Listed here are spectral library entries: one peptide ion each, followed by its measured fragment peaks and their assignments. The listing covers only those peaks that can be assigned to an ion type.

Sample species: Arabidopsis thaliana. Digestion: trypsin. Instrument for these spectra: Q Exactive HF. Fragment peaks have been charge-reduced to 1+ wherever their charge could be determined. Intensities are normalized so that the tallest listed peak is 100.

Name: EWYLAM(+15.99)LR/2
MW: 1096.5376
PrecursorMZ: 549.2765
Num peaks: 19
86.097 69 L/I immonium
102.055 5 a1
136.076 100 Y immonium
159.091 9 W immonium
175.119 9 y1
249.160 17 int(YL-CO)
277.154 7 int(YL)
288.134 23 a2
288.203 5 y2
298.118 17 b2-H2O
316.129 13 b2
435.238 6 y3
442.277 19 y4-CH4SO
461.184 10 b3-H2O
506.276 45 y4
555.361 21 y5-CH4SO
619.360 32 y5
718.423 28 y6-CH4SO
782.423 27 y6
Certainty: 0.99

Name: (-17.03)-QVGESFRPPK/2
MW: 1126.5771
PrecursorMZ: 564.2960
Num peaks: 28
84.045 3 a1
84.081 7 K-NH3 immonium
101.071 2 Q immonium
102.055 8 E immonium
120.081 6 F immonium
129.102 10 y1-H2O
130.086 2 y1-NH3
147.113 7 y1
183.113 7 a2
211.107 4 b2
226.155 2 y2-H2O
244.166 6 y2
256.091 2 int(GES-H2O)
274.102 2 int(GES)
341.218 13 y3
391.207 2 int(SFR)
394.191 2 b7^2
397.172 3 b4
421.729 2 y7-H2O^2
450.245 3 y8-H2O^2
497.320 6 y4
644.391 7 y5
713.407 2 y6-H2O
731.421 28 y6
787.373 10 b7
860.463 2 y7
917.483 16 y8
1127.580 100 p
Certainty: 0.99

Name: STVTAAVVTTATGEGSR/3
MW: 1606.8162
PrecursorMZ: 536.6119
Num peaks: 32
143.081 22 int(AA)
143.118 11 int(AV-CO)
145.097 13 int(TA-CO)
161.092 31 a2
171.077 14 b2-H2O
171.112 9 int(AV)
173.092 20 int(TA)
173.128 19 int(TV-CO)
175.121 13 y1
183.112 14 int(TV-H2O)
189.087 44 b2
201.124 19 int(TV)
242.150 17 int(AAV)
244.129 25 int(TAA)
270.145 36 b3-H2O
319.172 26 y3
343.198 36 int(VTAA)
380.681 11 y8-H2O^2
448.218 10 y4
505.236 73 y5
513.265 16 b6-H2O
531.277 21 b6
606.284 100 y6
612.334 17 b7-H2O
630.348 18 b7
677.320 69 y7
760.360 10 y8-H2O
778.367 53 y8
861.410 17 y9-H2O
879.415 59 y9
960.476 12 y10-H2O
978.485 19 y10
Certainty: 0.99

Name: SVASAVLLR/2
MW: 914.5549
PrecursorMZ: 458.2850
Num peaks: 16
72.081 67 V immonium
86.097 35 L/I immonium
159.077 3 int(AS)
159.113 100 a2
169.096 5 b2-H2O
175.119 15 y1
187.108 55 b2
258.145 7 b3
288.203 5 y2
329.181 3 int(VASA)
356.228 2 y7-H2O^2
401.286 7 y3
500.355 10 y4
571.390 9 y5
658.424 23 y6
729.461 64 y7
Certainty: 0.99

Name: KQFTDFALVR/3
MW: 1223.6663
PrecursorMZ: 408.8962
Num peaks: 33
86.097 27 L/I immonium
88.040 5 D immonium
120.081 100 b2-H2O^2
157.134 8 int(AL-CO)
158.093 3 y1-NH3
175.119 32 y1
185.128 6 int(AL)
185.165 9 int(LV-CO)
191.118 4 int(FA-CO)
194.139 7 y3^2
213.160 4 int(LV)
219.112 3 int(FA)
229.658 1 y4^2
239.148 6 b2-H2O
240.134 7 b2-NH3
244.137 4 b4-H2O^2
257.161 11 b2
274.187 43 y2
276.134 3 int(QF)
364.150 1 int(FTD)
370.244 3 y3-NH3
387.270 93 y3
404.228 7 b3
458.308 68 y4
487.265 3 b4-H2O
505.275 3 b4
602.294 6 b5-H2O
605.377 15 y5
620.303 53 b5
720.398 3 y6
750.347 3 b6-NH3
767.370 16 b6
838.407 4 b7
Certainty: 0.99